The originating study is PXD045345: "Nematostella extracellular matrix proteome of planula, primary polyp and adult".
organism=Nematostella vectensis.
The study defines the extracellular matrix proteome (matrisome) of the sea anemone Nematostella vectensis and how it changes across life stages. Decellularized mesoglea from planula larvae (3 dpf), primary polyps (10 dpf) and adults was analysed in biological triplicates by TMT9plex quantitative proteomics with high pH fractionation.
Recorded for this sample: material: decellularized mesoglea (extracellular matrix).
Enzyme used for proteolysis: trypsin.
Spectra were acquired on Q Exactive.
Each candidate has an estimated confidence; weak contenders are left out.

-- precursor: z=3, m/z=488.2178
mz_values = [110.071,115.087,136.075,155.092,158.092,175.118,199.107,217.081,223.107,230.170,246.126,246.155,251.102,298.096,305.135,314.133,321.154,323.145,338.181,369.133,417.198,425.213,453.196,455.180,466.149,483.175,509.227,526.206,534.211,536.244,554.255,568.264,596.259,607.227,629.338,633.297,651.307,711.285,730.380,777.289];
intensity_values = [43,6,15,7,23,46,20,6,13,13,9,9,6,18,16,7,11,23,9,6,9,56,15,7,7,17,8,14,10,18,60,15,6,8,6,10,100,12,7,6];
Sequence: NAHC[Carbamidomethyl]IDTPESYR 0.99
Modified residues: carbamidomethylation on C4
Elemental formula: C60H91N19O22S
Monoisotopic mass: 1461.6307 Da
Precursor error: +0.6 ppm
Matched intensity: 84%
Bond coverage: 9 of 11
Protein match: Uncharacterized protein (NEMVEDRAFT_v1g238064, A7RGF1)
Species: Nematostella vectensis
Precursor neutral mass: 1461.632 Da
Residues the ladder does not order: N1-H3
Fragment matches:
- imm(H), 110.07
- imm(Y), 136.08
- a2, 158.09
- y1, 175.12
- internal TP, 199.11
- internal DT, 217.08
- internal SY-CO, 223.11
- internal SY, 251.10
- internal HC[Carbamidomethyl], 298.10
- b3-H2O, 305.14
- internal DTP, 314.13
- y2-NH3, 321.15
- b3, 323.15
- y2, 338.18
- internal AHC[Carbamidomethyl], 369.13
- y3, 425.21
- a4, 455.18
- b4-NH3, 466.15
- b4, 483.18
- internal HC[Carbamidomethyl]ID, 526.21
- y4-H2O, 536.24
- y4, 554.26
- a5, 568.26
- b5, 596.26
- y5-H2O, 633.30
- y5, 651.31
- b6, 711.29